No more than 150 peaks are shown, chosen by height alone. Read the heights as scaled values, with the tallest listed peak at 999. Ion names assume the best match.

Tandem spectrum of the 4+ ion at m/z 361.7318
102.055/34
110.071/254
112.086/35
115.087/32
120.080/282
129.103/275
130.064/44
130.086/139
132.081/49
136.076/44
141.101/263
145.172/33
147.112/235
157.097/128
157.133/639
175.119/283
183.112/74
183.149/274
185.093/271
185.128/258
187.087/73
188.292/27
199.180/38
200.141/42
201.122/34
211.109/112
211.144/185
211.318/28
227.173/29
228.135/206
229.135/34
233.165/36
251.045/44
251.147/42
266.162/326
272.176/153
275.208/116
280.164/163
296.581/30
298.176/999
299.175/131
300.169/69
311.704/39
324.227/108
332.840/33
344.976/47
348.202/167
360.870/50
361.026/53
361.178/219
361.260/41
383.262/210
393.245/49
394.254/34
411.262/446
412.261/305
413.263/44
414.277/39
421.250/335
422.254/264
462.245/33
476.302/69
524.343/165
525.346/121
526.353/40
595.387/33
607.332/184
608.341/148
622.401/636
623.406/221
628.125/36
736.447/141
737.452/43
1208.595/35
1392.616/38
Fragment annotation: 147.112 y1 | 275.208 y2 | 622.401 y5 | 311.704 y5²⁺ | 736.447 y6 | 185.093 b2 | 298.176 b3 | 411.262 b4 | 524.343 b5 | 595.387 b6 | 129.103 y1-H2O | 130.086 y1-NH3 | 394.254 y3-H2O | 280.164 b3-H2O | 393.245 b4-H2O | 157.097 a2 | 157.133 LA-CO internal | 183.149 PL-CO internal | 185.128 LA internal | 199.180 LL-CO internal | 200.141 LN-CO internal | 211.144 PL internal | 227.173 LL internal | 228.135 LN internal | 266.162 HK internal | 324.227 PLL internal | 348.202 PIH internal | 462.245 NPIH internal | 110.071 imm(H) | 525.346 b5+i | 526.353 b5+2i | 623.406 y5+i | 737.452 y6+i
ID: SPLLLALNPIHKK (0.99)
Modified residues: none
Theoretical neutral mass: 1442.8973 Da
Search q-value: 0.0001
Order not fixed by the main ion series: S1-P2, P9-H11

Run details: Organism of origin: Arabidopsis thaliana. Recorded for this sample: strain: Col-0; material: seedling nuclei; time: 15-day-old seedlings; medium: MS medium with 1% sucrose; extract: nuclear protein extract. The protein sample was treated with trypsin for digestion. Which instrument? Q Exactive Plus.